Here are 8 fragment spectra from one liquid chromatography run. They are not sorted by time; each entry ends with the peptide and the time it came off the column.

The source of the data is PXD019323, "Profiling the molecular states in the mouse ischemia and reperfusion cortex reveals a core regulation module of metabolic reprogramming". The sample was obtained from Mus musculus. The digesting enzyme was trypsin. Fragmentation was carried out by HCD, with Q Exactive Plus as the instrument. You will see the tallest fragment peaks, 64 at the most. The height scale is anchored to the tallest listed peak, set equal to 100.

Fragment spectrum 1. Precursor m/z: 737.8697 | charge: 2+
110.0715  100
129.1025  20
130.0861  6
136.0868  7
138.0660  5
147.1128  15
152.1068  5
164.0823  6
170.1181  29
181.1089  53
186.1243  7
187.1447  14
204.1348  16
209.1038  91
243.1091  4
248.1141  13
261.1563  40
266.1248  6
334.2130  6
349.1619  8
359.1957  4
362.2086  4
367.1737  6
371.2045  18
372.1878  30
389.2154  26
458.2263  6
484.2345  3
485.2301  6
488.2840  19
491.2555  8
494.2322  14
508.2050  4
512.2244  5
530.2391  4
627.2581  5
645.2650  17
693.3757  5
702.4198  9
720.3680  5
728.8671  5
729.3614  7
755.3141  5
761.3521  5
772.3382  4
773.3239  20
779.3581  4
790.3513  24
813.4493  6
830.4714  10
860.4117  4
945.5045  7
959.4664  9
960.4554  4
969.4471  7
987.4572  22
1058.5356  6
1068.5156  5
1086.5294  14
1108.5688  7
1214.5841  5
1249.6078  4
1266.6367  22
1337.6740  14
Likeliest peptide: HAGTYDQK[hydroxyisobutyryl]VQGGK
Estimated confidence: fairly confident, 90%
Peaks accounted for:
- imm. H, 110.07
- b2, 209.10
- a2, 181.11
- y3, 261.16
- y4-NH3, 372.19
- y4, 389.22
- b8, 987.46
- y11, 1266.64
- b7, 773.32
- y1-H2O, 129.10
- y5, 488.28
- y4-H2O, 371.20
- b6, 645.27
- y2, 204.13
- y1, 147.11
- y12, 1337.67
- b9, 1086.53
- b8++, 494.23
- b3-H2O, 248.11
- y7, 830.47
- y6, 702.42
- a8, 959.47
- b4-H2O, 349.16
- y2-H2O, 186.12
- y8, 945.50
- y9, 1108.57
- b8-H2O, 969.45
- precursor-NH3++, 729.36
- int. DQK[hydroxyisobutyryl], 458.23
- a9, 1058.54
- b4, 367.17
- y1-NH3, 130.09
- y7-NH3, 813.45
- b8-H2O++, 485.23
- b3, 266.12
- b7-H2O, 755.31
- precursor-H2O++, 728.87
- b10, 1214.58
- b5-H2O, 512.22
- b6-H2O, 627.26
- b9-H2O, 1068.52
- int. QGG, 243.11
- b5, 530.24
- int. TYDQ, 508.21
- y11-NH3, 1249.61
Elution time: 7.9 minutes

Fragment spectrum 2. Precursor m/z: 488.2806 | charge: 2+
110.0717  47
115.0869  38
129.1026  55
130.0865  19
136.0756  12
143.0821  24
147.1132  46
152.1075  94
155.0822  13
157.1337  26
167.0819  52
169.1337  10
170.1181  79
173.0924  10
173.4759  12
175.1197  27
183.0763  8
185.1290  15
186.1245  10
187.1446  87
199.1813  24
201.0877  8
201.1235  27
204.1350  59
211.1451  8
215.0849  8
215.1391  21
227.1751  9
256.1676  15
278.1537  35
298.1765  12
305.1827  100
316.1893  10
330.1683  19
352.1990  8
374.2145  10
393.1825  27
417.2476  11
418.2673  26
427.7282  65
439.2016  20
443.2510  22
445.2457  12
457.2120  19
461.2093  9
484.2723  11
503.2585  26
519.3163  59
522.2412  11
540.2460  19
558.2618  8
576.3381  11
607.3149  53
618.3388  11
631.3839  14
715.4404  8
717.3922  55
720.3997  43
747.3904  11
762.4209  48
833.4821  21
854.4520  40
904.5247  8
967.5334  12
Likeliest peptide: AALIK[hydroxyisobutyryl]DMK
Estimated confidence: fairly confident, 90%
Peaks accounted for:
- y1-H2O, 129.10
- y4, 607.31
- y1, 147.11
- y5, 720.40
- a2, 115.09
- y2, 278.15
- y3, 393.18
- b2, 143.08
- y6, 833.48
- y1-NH3, 130.09
- b3, 256.17
- y6++, 417.25
- y7, 904.52
Elution time: 21.0 minutes

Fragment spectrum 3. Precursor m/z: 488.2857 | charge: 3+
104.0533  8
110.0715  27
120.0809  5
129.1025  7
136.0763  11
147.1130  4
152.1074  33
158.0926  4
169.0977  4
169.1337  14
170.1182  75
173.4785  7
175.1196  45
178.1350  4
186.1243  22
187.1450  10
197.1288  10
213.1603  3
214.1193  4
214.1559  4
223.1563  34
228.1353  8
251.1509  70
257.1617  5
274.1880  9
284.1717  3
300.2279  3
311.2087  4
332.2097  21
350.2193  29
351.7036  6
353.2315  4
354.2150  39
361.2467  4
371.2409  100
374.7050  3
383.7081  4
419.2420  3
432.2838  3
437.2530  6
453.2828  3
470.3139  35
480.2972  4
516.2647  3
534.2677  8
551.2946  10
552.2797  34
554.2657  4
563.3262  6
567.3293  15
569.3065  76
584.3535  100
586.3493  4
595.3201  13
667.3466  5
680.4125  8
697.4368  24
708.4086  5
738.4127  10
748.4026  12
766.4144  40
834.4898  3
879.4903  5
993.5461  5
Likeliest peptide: HLVSDK[hydroxyisobutyryl]LNVPVR
Estimated confidence: fairly confident, 90%
Peaks accounted for:
- y5, 584.35
- y3, 371.24
- b2, 251.15
- y1, 175.12
- b6, 766.41
- y3-NH3, 354.22
- y4, 470.31
- a2, 223.16
- b5, 552.28
- b3, 350.22
- imm. H, 110.07
- y6, 697.44
- y3++, 186.12
- b3-H2O, 332.21
- y5-NH3, 567.33
- int. VP-CO, 169.13
- b6-H2O, 748.40
- a6, 738.41
- int. VP, 197.13
- y2, 274.19
- y6-NH3, 680.41
- int. LN, 228.14
- b5-H2O, 534.27
- b4, 437.25
- b7, 879.49
- b8, 993.55
- y2-NH3, 257.16
- y1-NH3, 158.09
- y3-H2O, 353.23
- int. NV, 214.12
- b6++, 383.71
- b4-H2O, 419.24
- y4-NH3, 453.28
- int. VSDK[hydroxyisobutyryl], 516.26
- int. LV, 213.16
- b6-H2O++, 374.71
Elution time: 24.5 minutes

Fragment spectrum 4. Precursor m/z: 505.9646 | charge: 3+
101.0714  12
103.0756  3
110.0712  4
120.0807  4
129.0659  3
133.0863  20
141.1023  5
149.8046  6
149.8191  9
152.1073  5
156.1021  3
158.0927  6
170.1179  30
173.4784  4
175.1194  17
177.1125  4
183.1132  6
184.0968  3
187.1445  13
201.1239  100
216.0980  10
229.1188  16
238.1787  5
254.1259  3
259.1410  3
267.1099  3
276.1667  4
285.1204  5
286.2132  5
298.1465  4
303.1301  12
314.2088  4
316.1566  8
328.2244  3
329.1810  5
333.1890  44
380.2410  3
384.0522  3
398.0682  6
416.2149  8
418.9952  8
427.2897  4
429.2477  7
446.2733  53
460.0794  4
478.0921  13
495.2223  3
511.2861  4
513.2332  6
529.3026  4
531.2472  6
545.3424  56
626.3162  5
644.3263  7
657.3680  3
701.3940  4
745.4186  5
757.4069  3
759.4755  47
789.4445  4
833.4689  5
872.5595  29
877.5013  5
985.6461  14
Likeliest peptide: DLSSQLLK[hydroxyisobutyryl]VLGTR
Estimated confidence: fairly confident, 90%
Peaks accounted for:
- a2, 201.12
- y5, 545.34
- y4, 446.27
- y6, 759.48
- y3, 333.19
- y7, 872.56
- y1, 175.12
- b2, 229.12
- y8, 985.65
- imm. Q, 101.07
- int. SSQ, 303.13
- int. SQ, 216.10
- int. LSSQ, 416.21
- b6, 644.33
- y4-NH3, 429.25
- y1-NH3, 158.09
- b5, 531.25
- b5-H2O, 513.23
- int. SSQ-H2O, 285.12
- b6-H2O, 626.32
- int. K[hydroxyisobutyryl]V-CO, 286.21
- int. SQL, 329.18
- int. K[hydroxyisobutyryl]V, 314.21
- y2, 276.17
- int. LK[hydroxyisobutyryl]V, 427.29
- int. LK[hydroxyisobutyryl], 328.22
- y6++, 380.24
- y2-NH3, 259.14
- b7, 757.41
Elution time: 49.0 minutes

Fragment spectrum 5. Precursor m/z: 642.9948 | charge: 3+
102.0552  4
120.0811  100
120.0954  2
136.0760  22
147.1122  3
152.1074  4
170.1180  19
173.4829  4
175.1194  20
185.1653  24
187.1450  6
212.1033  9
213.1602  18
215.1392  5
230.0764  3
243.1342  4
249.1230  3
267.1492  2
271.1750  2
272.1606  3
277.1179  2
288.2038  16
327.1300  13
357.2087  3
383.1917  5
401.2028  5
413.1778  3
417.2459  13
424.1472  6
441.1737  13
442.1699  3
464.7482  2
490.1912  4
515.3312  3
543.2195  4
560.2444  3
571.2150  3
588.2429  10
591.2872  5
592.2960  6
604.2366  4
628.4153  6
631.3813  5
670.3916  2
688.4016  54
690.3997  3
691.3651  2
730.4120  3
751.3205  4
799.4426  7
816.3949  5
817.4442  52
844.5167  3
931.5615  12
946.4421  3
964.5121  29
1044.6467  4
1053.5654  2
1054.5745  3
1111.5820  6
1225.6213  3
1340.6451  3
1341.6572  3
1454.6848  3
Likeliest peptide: VLYPNDNFFEGK[hydroxyisobutyryl]ELR
Estimated confidence: fairly confident, 90%
Peaks accounted for:
- imm. F, 120.08
- y5, 688.40
- y6, 817.44
- y7, 964.51
- a2, 185.17
- imm. Y, 136.08
- y1, 175.12
- b2, 213.16
- y2, 288.20
- int. PND, 327.13
- y3, 417.25
- int. PNDN, 441.17
- int. PNDNF, 588.24
- int. PN, 212.10
- y8, 1111.58
- int. EL-CO, 215.14
- int. EGK[hydroxyisobutyryl]-H2O, 383.19
- y4, 631.38
- int. EGK[hydroxyisobutyryl], 401.20
- b7, 816.39
- int. EL, 243.13
- imm. E, 102.06
- int. YPND, 490.19
- int. ND, 230.08
- int. GK[hydroxyisobutyryl], 272.16
- int. FE-CO, 249.12
- b8-NH3, 946.44
- y11, 1454.68
- y10 isotope, 1341.66
- y9, 1225.62
- y10, 1340.65
- y5-H2O, 670.39
- y2-NH3, 271.18
- int. FE, 277.12
Elution time: 37.4 minutes

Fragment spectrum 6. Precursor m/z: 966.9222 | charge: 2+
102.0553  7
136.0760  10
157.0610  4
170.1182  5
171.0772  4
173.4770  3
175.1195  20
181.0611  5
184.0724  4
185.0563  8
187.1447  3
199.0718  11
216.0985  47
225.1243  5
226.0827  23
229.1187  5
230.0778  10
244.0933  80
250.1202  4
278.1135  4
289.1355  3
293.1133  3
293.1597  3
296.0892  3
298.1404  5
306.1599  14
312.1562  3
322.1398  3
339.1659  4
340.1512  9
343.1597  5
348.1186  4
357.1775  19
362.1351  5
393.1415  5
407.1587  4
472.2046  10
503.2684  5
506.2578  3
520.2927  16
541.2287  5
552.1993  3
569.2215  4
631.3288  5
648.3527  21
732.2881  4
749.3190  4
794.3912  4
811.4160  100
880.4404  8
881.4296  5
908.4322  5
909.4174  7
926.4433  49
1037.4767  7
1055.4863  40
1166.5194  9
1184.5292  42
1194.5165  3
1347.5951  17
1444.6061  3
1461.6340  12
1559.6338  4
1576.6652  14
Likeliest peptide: NEIDNYEEDYQK[hydroxyisobutyryl]MR
Estimated confidence: fairly confident, 90%
Peaks accounted for:
- y5, 811.42
- b2, 244.09
- y6, 926.44
- a2, 216.10
- y8, 1184.53
- y7, 1055.49
- b2-H2O, 226.08
- y4, 648.35
- y1, 175.12
- b3, 357.18
- y9, 1347.60
- y3, 520.29
- y11, 1576.67
- y2, 306.16
- y10, 1461.63
- imm. Y, 136.08
- b4, 472.20
- int. DN, 230.08
- y8-H2O, 1166.52
- b3-NH3, 340.15
- y7-H2O, 1037.48
- y6-NH3, 909.42
- imm. E, 102.06
- int. IDN, 343.16
- y6-H2O, 908.43
- y3-NH3, 503.27
- int. ID, 229.12
- int. DNY, 393.14
- y4-NH3, 631.33
- int. NYE, 407.16
- b6-NH3, 732.29
- b6, 749.32
- y5-NH3, 794.39
- int. NY, 278.11
- b5-NH3, 569.22
- int. NY-CO, 250.12
- y11-NH3, 1559.63
- b3-H2O, 339.17
- y10-NH3, 1444.61
- int. YE, 293.11
- y2-NH3, 289.14
Elution time: 21.6 minutes

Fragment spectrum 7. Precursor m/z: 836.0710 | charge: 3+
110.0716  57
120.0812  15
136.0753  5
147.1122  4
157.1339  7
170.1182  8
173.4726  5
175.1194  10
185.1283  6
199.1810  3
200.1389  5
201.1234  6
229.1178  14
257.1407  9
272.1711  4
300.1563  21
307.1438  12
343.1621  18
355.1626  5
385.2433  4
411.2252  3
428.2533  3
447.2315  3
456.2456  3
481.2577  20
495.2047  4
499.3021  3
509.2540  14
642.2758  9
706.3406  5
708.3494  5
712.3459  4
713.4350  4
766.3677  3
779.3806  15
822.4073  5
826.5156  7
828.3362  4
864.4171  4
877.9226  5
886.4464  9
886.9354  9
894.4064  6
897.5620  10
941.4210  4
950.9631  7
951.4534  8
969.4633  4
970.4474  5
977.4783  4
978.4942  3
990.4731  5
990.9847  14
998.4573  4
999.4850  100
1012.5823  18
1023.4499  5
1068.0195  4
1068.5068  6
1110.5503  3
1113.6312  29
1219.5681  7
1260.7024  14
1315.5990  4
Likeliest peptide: LDNILLDAEGHC[Carbamidomethyl]K[hydroxyisobutyryl]LADFGMC[Carbamidomethyl]K
Estimated confidence: fairly confident, 85%
Peaks accounted for:
- imm. H, 110.07
- int. LDA, 300.16
- b3, 343.16
- imm. F, 120.08
- b2, 229.12
- y2, 307.14
- y5, 642.28
- a2, 201.12
- y7, 828.34
- y8, 941.42
- y1, 147.11
- y10, 1315.60
- y4, 495.20
- b4, 456.25
- a4, 428.25
Elution time: 42.0 minutes

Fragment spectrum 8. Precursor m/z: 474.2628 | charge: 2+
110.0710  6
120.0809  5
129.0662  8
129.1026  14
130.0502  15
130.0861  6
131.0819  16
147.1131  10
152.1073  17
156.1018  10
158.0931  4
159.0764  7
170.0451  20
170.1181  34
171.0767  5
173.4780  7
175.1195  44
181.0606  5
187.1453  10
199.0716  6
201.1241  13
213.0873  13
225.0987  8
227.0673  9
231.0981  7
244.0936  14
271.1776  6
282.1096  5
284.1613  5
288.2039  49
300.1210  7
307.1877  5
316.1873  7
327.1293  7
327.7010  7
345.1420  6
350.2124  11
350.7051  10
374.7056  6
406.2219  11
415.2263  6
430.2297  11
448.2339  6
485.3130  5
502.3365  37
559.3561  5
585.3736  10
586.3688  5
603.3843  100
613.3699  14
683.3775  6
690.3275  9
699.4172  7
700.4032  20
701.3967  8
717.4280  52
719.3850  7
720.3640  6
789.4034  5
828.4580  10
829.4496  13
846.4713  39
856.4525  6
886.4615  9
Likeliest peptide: TENTK[hydroxyisobutyryl]LR
Estimated confidence: fairly confident, 90%
Peaks accounted for:
- y4, 603.38
- y5, 717.43
- y2, 288.20
- y1, 175.12
- y6, 846.47
- y3, 502.34
- y5-NH3, 700.40
- int. EN, 244.09
- b2-H2O, 213.09
- y6-NH3, 829.45
- int. NTK[hydroxyisobutyryl], 430.23
- y5-H2O++, 350.21
- y6-H2O, 828.46
- y4-H2O, 585.37
- y5-NH3++, 350.71
- b3-H2O, 327.13
- b2, 231.10
- int. TK[hydroxyisobutyryl], 316.19
- y5-H2O, 699.42
- b3, 345.14
- y2-NH3, 271.18
- y6-NH3++, 415.23
- y3-NH3, 485.31
- y1-NH3, 158.09
Elution time: 8.8 minutes